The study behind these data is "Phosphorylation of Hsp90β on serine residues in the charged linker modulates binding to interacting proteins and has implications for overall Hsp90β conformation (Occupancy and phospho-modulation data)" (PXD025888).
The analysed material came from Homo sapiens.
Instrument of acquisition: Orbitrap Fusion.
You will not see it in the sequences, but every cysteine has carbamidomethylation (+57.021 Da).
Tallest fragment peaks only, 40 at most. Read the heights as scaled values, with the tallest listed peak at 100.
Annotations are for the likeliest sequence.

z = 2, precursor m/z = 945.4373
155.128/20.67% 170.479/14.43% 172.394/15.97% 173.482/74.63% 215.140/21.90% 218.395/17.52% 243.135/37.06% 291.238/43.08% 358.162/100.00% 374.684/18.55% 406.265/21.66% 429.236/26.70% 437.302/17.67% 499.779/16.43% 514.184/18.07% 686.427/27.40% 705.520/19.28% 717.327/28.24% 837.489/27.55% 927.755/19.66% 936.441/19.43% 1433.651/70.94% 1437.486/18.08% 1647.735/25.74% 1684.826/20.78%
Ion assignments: none
Plausible peptides: none found
Precursor neutral mass: 1888.860 Da